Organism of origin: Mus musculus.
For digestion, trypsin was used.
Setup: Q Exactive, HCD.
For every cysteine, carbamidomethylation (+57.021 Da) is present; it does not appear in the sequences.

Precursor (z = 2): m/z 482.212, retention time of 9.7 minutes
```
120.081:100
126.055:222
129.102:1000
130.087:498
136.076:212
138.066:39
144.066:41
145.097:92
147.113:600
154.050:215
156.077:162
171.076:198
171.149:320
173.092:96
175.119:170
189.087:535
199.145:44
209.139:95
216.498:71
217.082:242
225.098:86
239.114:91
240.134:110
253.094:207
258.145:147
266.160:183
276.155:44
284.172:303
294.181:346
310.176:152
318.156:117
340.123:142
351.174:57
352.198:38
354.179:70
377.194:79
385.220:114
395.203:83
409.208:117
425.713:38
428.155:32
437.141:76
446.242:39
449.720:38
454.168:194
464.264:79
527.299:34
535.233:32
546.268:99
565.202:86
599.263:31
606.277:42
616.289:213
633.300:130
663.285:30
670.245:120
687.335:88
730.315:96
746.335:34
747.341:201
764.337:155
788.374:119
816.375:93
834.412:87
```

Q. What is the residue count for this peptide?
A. 8 residues.

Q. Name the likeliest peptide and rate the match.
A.
  SENSHDFK | secure, 99%

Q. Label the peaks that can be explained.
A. y1 = 147.113; y2 = 294.181; y3 = 409.208; y4 = 546.268; y5 = 633.300; y6 = 747.341; b2 = 217.082; b6 = 670.245; y1-H2O = 129.102; y1-NH3 = 130.087; y6-NH3 = 730.315; a2 = 189.087; int(SHD) = 340.123; int(NSHD) = 454.168; immonium F = 120.081